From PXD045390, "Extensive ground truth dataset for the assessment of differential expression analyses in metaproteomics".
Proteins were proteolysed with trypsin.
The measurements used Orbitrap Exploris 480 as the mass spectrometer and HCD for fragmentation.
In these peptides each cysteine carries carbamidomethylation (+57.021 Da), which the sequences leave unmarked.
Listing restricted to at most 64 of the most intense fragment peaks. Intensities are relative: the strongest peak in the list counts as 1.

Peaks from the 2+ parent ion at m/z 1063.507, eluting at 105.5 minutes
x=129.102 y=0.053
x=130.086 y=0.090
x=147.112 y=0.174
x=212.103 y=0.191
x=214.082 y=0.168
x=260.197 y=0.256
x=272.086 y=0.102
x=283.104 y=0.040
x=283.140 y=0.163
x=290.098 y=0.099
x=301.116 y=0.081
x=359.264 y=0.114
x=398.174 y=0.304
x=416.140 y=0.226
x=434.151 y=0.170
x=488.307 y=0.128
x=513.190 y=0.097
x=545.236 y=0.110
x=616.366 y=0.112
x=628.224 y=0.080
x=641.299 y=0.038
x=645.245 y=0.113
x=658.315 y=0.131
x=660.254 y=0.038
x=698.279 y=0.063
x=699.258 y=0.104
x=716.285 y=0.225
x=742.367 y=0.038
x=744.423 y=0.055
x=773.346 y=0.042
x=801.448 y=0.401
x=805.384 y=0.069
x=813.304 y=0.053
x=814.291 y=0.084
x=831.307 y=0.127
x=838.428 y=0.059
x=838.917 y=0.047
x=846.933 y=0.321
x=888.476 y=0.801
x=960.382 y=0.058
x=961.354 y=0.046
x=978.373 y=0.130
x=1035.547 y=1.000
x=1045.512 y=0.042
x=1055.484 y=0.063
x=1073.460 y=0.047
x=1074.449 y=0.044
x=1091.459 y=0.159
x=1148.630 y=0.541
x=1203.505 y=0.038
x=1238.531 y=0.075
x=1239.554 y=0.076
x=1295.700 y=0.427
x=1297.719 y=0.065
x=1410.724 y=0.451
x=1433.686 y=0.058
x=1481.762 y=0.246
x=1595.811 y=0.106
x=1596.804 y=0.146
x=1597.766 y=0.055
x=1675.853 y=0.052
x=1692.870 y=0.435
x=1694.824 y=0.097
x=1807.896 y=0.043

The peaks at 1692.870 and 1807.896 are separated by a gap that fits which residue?
The gap amounts to 115.026; the matching residue is aspartate (D) at residue mass 115.027.

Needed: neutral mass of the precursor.
Neutral mass = 2 × (m/z − 1.00728) = 2124.999 Da.

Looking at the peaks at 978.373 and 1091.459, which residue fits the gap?
That is a gap of 113.086, so it matches leucine or isoleucine (L/I) (residue mass 113.084).

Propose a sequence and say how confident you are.
#1 GSSSDPNADFLFSGQQEVLK | 0.99

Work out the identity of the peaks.
y9 1035.547
y8 888.476
y10 1148.630
y12 1410.724
y15 1692.870
y11 1295.700
y7 801.448
y15^2 846.933
y2 260.197
y13 1481.762
b5-18 416.140
b8 716.285
internal PN 212.103
y1 147.112
b5 434.151
b3-18 214.082
internal PNA 283.140
b11 1091.459
y14 13C 1596.804
internal PNADFL 658.315
b10 978.373
y4 488.307
b9 831.307
y3 359.264
b7 645.245
y5 616.366
internal PNADF 545.236
y14 1595.811
b8-17 699.258
internal SSD-18 272.086
internal SSD 290.098
b6-18 513.190
y1-17 130.086
b9-17 814.291
b4-18 301.116
b7-17 628.224
b12 1238.531
b8-18 698.279
y15-17^2 838.428
y6 744.423
y1-18 129.102
b9-18 813.304
b11-18 1073.460
b10-17 961.354
b11-17 1074.449
y16 1807.896

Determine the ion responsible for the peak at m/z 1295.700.
Ion: y11. m/z: 1295.700. Corresponds to the last 11 residues (FLFSGQQEVLK), charge 1+.

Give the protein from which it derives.
D-xylose-binding periplasmic protein (RL3624, Q1MD64, Rhizobium johnstonii), residues 153 to 172 (not unique: other genes encoding it, 7).

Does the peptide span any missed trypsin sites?
Missed sites: 0.

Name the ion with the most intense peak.
That's y9 at m/z 1035.547, in other words the last 9 residues (FSGQQEVLK), charge 1+.